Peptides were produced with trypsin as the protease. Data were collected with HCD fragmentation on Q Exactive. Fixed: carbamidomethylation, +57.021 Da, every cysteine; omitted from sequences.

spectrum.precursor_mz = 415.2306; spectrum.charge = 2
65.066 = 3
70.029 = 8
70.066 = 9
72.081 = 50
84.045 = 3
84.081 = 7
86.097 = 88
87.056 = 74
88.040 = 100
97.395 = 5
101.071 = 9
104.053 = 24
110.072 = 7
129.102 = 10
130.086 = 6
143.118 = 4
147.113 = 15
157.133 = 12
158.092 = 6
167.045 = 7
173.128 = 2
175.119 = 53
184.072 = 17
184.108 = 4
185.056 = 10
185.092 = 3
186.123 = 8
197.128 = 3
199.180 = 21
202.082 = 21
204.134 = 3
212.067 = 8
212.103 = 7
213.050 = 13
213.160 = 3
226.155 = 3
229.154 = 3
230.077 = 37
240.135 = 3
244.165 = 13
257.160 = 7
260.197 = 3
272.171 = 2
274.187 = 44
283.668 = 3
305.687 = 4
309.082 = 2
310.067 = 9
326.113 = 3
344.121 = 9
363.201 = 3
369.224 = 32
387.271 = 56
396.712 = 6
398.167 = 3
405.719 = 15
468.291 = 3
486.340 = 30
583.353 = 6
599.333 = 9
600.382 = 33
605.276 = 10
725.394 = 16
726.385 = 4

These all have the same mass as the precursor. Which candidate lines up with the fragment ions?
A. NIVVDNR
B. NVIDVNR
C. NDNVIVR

C, peptide NDNVIVR.

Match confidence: 99%
Explained peaks: {"immonium V": 72.081, "immonium L/I": 86.097, "a1": 87.056, "immonium D": 88.040, "y1-NH3": 158.092, "y1": 175.119, "a2": 202.082, "b2-H2O": 212.067, "b2-NH3": 213.050, "internal VI": 213.160, "b2": 230.077, "y2-NH3": 257.160, "y2": 274.187, "b3-H2O": 326.113, "b3": 344.121, "y3": 387.271, "y4": 486.340, "y5-NH3": 583.353, "y5": 600.382}